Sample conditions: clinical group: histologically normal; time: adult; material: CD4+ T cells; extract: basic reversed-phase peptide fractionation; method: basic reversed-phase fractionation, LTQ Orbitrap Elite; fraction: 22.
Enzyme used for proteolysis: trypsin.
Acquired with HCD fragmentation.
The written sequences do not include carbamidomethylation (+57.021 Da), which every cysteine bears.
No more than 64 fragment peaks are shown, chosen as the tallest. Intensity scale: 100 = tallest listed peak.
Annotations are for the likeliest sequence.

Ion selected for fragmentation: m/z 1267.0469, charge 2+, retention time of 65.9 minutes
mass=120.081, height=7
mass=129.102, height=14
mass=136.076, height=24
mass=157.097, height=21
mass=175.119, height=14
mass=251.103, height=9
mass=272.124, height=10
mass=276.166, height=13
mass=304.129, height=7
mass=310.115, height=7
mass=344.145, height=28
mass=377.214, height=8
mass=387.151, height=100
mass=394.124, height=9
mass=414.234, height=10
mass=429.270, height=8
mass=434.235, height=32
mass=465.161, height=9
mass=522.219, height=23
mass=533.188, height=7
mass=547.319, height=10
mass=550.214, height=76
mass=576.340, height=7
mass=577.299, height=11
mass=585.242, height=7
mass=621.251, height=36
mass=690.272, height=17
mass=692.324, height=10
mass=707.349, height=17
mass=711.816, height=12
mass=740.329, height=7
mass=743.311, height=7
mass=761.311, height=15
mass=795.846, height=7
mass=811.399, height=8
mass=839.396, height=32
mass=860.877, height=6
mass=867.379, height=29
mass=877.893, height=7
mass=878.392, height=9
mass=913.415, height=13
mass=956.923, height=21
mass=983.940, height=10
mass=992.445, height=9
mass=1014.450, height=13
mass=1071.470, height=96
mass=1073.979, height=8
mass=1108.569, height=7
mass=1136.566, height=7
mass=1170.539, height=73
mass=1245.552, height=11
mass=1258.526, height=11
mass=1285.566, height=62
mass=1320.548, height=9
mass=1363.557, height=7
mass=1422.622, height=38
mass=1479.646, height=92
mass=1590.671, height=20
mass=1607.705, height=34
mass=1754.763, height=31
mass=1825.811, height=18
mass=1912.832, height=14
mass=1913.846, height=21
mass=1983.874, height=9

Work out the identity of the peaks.
175.119: y1 +R, 276.166: y2 +T, 377.214: y3 +T, 434.235: y4 +G, 547.319: y5 +L, 707.349: y6 +C, 867.379: y7 +C, 1014.450: y8 +F, 1071.470: y9 +G, 1170.539: y10 +V, 1285.566: y11 +D, 1422.622: y12 +H, 711.816: y12^2, 1479.646: y13 +G, 740.329: y13^2, 1607.705: y14 +Q, 1754.763: y15 +F, 877.893: y15^2, 1825.811: y16 +A, 913.415: y16^2, 1912.832: y17 +S, 956.923: y17^2, 1983.874: y18 +A, 992.445: y18^2, 1073.979: y19^2 +Y, 157.097: b1 +[Carbamyl]-L, 272.124: b2 +D, 387.151: b3 +D, 550.214: b4 +Y, 621.251: b5 +A, 1363.557: b12, 1590.671: y14-NH3, 795.846: y14-NH3^2, 690.272: b6-H2O, 761.311: b7-H2O, 129.102: a1, 522.219: a4, 1258.526: p-NH3^2, 310.115: GHD internal, 394.124: DDY internal, 465.161: DDYA internal, 120.081: Imm-F, 136.076: Imm-Y, 878.392: y15^2 M+1, 1913.846: y17 M+1

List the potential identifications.
[Carbamyl]-LDDYASAFQGHDVGFCCLGTTR
Assignment confidence: very strong

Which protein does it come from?
Protein HTATIP2 (HTATIP2, Q9BUP3), residues 75 to 96.

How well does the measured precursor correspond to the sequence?
Since the calculated m/z is 1267.0472, the error works out to -0.2 ppm.

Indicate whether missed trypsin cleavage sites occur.
Zero missed sites.